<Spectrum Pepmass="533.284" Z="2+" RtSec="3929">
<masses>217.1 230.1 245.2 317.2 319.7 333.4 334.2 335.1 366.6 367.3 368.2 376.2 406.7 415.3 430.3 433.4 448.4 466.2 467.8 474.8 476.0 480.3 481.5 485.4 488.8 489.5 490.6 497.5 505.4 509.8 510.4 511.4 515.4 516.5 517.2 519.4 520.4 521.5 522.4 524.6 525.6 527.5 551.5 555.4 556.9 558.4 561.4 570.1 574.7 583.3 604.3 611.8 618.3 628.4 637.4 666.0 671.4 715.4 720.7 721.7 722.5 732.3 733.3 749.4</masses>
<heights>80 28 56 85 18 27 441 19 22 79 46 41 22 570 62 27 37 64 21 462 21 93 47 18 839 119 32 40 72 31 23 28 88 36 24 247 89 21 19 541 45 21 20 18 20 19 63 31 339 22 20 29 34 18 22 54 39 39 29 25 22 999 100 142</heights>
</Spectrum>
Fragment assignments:
334.2 y3 +PFA
749.4 y7
317.2 b1 +[+229.1629]-S
561.4 b3 +PF
618.3 b4 +G
732.3 b5 +N
715.4 b5-NH3
524.6 p-H2O^2+
733.3 b5 isotope
Peptide call: [+229.1629]-SPFGNPFA
How sure: 0.95
PTMs: a TMT 6/10/11-plex tag on the N-terminus
Elemental formula: C48[13C]4H73N10[15N]O13
Calculated monoisotopic mass: 1064.5494 Da
Backbone bonds with an ion: 4 of 7
Protein match: Disabled homolog 2 (Dab2, P98078)
Location: 759-766
Observed mass: 1064.553 Da
Order not shown by the fragments: P2-F3, P6-A8

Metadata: Sample: Mus musculus. Digestion: trypsin. Data were collected with CID fragmentation on LTQ Orbitrap Velos. MS2 resolution: low (0.5 m/z tolerance).